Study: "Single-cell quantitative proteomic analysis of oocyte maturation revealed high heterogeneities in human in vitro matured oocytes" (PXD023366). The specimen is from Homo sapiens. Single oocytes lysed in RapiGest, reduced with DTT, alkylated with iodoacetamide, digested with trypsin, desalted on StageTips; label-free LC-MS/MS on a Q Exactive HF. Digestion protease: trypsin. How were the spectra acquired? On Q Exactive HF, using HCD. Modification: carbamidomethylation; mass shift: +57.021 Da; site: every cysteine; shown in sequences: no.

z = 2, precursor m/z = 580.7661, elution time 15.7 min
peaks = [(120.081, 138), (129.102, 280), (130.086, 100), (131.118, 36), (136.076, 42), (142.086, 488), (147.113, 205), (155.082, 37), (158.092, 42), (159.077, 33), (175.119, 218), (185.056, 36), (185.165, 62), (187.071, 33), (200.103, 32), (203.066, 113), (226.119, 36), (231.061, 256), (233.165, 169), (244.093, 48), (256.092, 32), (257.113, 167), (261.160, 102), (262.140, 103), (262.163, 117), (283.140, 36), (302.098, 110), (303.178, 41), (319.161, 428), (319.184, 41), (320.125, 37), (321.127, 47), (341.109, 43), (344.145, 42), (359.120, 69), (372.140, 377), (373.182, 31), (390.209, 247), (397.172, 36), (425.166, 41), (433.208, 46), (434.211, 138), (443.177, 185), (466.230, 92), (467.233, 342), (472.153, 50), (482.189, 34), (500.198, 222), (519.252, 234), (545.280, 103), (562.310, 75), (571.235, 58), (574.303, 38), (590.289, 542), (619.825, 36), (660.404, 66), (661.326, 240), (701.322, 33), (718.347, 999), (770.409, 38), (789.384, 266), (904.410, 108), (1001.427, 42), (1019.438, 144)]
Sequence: (ac)-VDDAGAAESQR (prob. 99%)
Mods: acetylation on the N-terminus | Chemical formula: C45H73N15O21 | Theoretical neutral mass: 1159.5105 Da | Error: +6.1 ppm | Cleavages seen: 10 of 10 | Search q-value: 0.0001 | Protein match: Oocyte-expressed protein homolog (OOEP, A6NGQ2) | Residues: 2-12 | Species: Homo sapiens | Residues the ladder does not order: none
Annotated peaks: 142.09 -> b1; 158.09 -> y1-NH3; 159.08 -> internal-DA-CO; 175.12 -> y1; 187.07 -> internal-DA; 200.10 -> internal-AGA; 203.07 -> internal-DD-CO; 231.06 -> internal-DD; 244.09 -> internal-DAG; 257.11 -> b2; 302.10 -> internal-DDA; 303.18 -> y2; 344.15 -> a3; 359.12 -> internal-DDAG; 372.14 -> b3; 373.18 -> y3-NH3; 390.21 -> y3; 425.17 -> b4-H2O; 443.18 -> b4; 482.19 -> b5-H2O; 500.20 -> b5; 519.25 -> y4; 571.24 -> b6; 590.29 -> y5; 661.33 -> y6; 701.32 -> y7-NH3; 718.35 -> y7; 789.38 -> y8; 904.41 -> y9; 1001.43 -> y10-H2O; 1019.44 -> y10